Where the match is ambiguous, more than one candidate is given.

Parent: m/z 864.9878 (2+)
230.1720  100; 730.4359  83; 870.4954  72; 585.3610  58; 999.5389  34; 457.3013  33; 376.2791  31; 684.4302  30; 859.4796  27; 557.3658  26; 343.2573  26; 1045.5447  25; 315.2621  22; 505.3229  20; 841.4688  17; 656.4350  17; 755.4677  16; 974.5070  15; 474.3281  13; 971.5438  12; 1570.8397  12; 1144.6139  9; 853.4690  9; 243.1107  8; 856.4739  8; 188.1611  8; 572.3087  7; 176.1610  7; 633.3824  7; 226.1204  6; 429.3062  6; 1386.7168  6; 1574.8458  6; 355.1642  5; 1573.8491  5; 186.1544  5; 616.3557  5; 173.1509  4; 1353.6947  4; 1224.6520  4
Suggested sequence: [+229.1629]-LNQVADEPQEK[+229.1629] 0.99
Monoisotopic mass: 1727.9460 Da
Matched intensity: 92%
Backbone bonds with an ion: 10 of 10
Species: Desulfitobacterium hafniense
Measured neutral mass: 1727.961 Da
Order not fixed by the main ion series: none
Assignments:
376.2791 → y1
505.3229 → y2
633.3824 → y3
730.4359 → y4
859.4796 → y5
974.5070 → y6
1045.5447 → y7
1144.6139 → y8
1386.7168 → y10
343.2573 → b1
457.3013 → b2
585.3610 → b3
684.4302 → b4
755.4677 → b5
870.4954 → b6
999.5389 → b7
1224.6520 → b9
1353.6947 → b10
616.3557 → y3-NH3
841.4688 → y5-H2O
853.4690 → b6-NH3
315.2621 → a1
429.3062 → a2
557.3658 → a3
656.4350 → a4
971.5438 → a7
856.4739 → precursor-NH3++
226.1204 → int. PQ
243.1107 → int. NQ
355.1642 → int. EPQ
230.1720 → cleaved tag

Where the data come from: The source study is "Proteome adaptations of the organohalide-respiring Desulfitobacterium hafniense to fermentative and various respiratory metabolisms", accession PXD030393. The sample was prepared from Desulfitobacterium hafniense DCB-2. The digestion used trypsin. MS2 spectra: HCD, acquired on Orbitrap Fusion Lumos.